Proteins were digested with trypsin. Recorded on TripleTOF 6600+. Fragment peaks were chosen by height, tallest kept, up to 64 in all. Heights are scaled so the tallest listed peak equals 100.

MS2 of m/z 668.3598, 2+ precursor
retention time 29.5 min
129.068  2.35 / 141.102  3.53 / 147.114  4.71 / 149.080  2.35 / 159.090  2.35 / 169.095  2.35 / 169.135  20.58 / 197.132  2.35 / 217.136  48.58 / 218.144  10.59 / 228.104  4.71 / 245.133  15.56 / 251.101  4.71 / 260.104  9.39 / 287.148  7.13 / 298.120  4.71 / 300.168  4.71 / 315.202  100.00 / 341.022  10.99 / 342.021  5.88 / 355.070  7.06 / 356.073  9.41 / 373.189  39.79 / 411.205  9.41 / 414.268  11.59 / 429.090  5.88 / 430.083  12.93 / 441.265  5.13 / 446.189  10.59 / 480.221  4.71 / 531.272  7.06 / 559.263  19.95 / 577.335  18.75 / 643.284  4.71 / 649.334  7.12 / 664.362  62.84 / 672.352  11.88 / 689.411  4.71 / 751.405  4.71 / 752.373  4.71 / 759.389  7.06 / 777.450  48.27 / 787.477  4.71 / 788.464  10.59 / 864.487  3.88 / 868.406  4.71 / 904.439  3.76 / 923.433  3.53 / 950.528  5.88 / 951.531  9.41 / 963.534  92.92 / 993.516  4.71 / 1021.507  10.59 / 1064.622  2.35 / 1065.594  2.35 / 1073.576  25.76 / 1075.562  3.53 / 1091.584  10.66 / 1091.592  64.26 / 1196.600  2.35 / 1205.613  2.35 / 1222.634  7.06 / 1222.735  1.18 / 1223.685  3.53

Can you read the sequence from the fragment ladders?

The precursor sits at m/z 668.3598 with charge 2+, so the neutral mass is 1334.705 Da.

y series read C-terminus first; origin at water plus a proton (19.018):
y1 147.114: +128.096 = K
y3 315.202: +168.088 = a gap that could be A + P
y4 414.268: +99.066 = V
y5 577.335: +163.067 = Y
y6 664.362: +87.027 = S
y7 777.450: +113.088 = L/I
y8 963.534: +186.084 = W
y9 1091.592: +128.058 = Q
y10 1222.634: +131.042 = M
Remainder from the last y ion to MH+: 113.08 = L/I

From the N-terminus, the b series, with one proton (1.007) as its origin:
b2 245.133: +244.126 = a gap that could be F + P, or L/I + M
b3 373.189: +128.056 = Q
b4 559.263: +186.074 = W
b5 672.352: +113.089 = L/I
b6 759.389: +87.037 = S
b8 1021.507: +262.118 = a gap that could be V + Y
Gap from the last b ion to MH+ - H2O: 296.19 = an unresolved gap

From these steps alone: LMQWLSYV[168.088]K. Any L could be I.

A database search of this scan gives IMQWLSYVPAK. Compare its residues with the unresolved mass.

168.088 Da is PA, whose residues add up to 168.090.
Its calculated mass is 1334.706 Da, and the precursor gives 1334.705.

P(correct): 99%
Matched peaks:
- 315.20: y3
- 963.53: y8
- 1091.59: y9
- 664.36: y6
- 217.14: a2
- 777.45: y7
- 373.19: b3
- 1073.58: y9-H2O
- 559.26: b4
- 577.34: y5
- 245.13: b2
- 672.35: b5
- 414.27: y4
- 1021.51: b8
- 260.10: MQ internal
- 531.27: a4
- 759.39: b6
- 1222.63: y10
- 147.11: y1
- 251.10: SY internal
- 300.17: WL internal
- 993.52: a8
- 904.44: b7-H2O
- 159.09: imm(W)
- 1205.61: y10-NH3